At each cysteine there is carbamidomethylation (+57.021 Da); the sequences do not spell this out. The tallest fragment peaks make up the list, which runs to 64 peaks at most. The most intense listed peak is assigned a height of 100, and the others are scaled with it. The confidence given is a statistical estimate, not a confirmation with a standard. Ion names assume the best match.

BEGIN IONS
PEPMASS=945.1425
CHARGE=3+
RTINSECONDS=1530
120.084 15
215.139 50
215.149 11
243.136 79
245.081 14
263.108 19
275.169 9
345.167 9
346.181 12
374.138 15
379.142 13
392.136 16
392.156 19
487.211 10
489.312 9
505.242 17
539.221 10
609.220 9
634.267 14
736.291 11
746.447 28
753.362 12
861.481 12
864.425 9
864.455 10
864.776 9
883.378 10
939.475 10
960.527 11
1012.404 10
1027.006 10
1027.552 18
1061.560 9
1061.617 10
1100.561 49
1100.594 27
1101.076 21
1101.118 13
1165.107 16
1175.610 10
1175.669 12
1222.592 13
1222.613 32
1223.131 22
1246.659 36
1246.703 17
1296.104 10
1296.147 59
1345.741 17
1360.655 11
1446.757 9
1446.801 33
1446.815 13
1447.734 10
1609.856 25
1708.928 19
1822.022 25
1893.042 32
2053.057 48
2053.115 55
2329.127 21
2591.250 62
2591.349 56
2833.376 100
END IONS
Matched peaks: {"y2": 275.169, "y4": 489.312, "y6": 746.447, "y7": 861.481, "y8": 960.527, "y10": 1175.610, "y11": 1246.659, "y12": 1345.741, "y13": 1446.801, "y14": 1609.856, "y15": 1708.928, "y16": 1822.022, "y17": 1893.042, "y18": 2053.057, "y19 2+": 1100.561, "y20 2+": 1165.107, "y21 2+": 1222.613, "y22": 2591.250, "y22 2+": 1296.147, "y23 2+": 1360.655, "b2": 243.136, "b4": 505.242, "b5": 634.267, "b8": 1012.404, "b4-H2O": 487.211, "a2": 215.139, "precursor-NH3 3+": 939.475, "FDEF internal": 539.221, "immonium F": 120.084}
Putative peptide: LEFDEFCALVYTVANTVDKETLQK
Certainty: near certain, 99%
Modifications: only the fixed ones; Formula: C127H197N29O42S; Error: +5.8 ppm; Share of listed intensity explained: 54%; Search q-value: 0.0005

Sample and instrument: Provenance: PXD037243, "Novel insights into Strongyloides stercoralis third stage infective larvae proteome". In terms of species, the sample is from Strongyloides stercoralis. The enzyme used for digestion was trypsin. Analysis was carried out on TripleTOF 5600.